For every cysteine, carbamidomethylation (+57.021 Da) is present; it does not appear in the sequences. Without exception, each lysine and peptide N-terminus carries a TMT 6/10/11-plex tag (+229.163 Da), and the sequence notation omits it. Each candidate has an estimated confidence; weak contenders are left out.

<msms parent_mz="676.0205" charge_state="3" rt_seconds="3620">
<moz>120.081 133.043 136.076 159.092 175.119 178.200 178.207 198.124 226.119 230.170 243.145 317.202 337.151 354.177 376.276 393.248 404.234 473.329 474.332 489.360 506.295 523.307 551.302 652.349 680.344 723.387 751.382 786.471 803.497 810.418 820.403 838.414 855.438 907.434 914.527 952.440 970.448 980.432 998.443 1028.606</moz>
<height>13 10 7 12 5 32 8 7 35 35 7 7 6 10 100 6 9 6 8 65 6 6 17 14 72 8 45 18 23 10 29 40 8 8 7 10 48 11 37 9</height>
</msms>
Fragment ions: 376.28 is y(1), 680.34 is b(4), 489.36 is y(2), 970.45 is a(7), 751.38 is b(5), 838.41 is b(6), 998.44 is b(7), 226.12 is int. PQ, 230.17 is intact tag, 820.40 is b(6)-H2O, 803.50 is y(4), 786.47 is y(4)-NH3, 551.30 is b(3), 652.35 is a(4), 120.08 is immonium F, 159.09 is immonium W, 980.43 is b(7)-H2O, 133.04 is immonium C(cam), 810.42 is a(6), 354.18 is int. PQQ, 1028.61 is y(6), 404.23 is b(2), 723.39 is a(5), 198.12 is int. PQ-CO, 914.53 is y(5)-NH3, 317.20 is b(1), 506.30 is y(6)-NH3++, 523.31 is a(3)
Assignment: SSFEASCPQQWIK (prob. 0.99)
PTMs: only the fixed ones
Calculated mass: 2025.0395 Da
Matched intensity: 86%
Protein match: Cytochrome c oxidase assembly factor 6 homolog (Coa6, Q8BGD8)
Taxon: Mus musculus
Precursor neutral mass: 2025.040 Da

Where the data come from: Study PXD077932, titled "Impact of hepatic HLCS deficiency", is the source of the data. Species: Mus musculus. Conditions of this sample: run type: fraction series; material: liver; genotype: Hlcs floxed; time: 24 h fasted; tmt mix: eGFP-injected control and iCre-injected Hlcs liver knockout; fraction: 6. The proteins were cleaved with trypsin. Peptides were fragmented with HCD and the spectra were recorded on Orbitrap Fusion Lumos.